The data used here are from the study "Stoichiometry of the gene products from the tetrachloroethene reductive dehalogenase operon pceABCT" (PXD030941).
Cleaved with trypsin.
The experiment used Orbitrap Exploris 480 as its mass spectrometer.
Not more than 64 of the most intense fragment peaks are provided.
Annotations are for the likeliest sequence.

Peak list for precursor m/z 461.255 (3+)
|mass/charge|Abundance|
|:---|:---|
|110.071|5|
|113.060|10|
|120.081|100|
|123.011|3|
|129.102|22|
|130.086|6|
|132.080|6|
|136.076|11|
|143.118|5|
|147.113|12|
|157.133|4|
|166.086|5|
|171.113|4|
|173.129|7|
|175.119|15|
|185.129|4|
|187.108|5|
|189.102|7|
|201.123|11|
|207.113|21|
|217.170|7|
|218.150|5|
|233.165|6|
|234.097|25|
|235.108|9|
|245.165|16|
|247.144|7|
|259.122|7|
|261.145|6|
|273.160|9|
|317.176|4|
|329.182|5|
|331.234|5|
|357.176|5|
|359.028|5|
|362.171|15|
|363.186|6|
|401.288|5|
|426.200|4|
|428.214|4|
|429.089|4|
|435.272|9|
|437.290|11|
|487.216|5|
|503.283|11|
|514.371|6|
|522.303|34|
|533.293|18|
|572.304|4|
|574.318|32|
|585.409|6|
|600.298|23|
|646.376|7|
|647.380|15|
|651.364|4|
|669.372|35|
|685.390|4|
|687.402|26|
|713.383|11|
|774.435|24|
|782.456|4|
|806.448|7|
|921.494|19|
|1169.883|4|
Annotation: y1 at 175.119 | y3 at 435.272 | y4 at 522.303 | y5 at 669.372 | y6 at 782.456 | b5 at 487.216 | b6 at 600.298 | b7 at 713.383 | y5-H2O at 651.364 | b5-H2O++ at 235.108 | a6 at 572.304 | a7 at 685.390 | immonium F at 120.081
Candidate: KGEN[Deamidated]GLLFSFLR
Chance of being right: 85%
Not ruled out: none found
Bonds covered: 6 of 11
Measured neutral mass: 1380.743 Da
Stretches of unproven order: K1-G5, F10-L11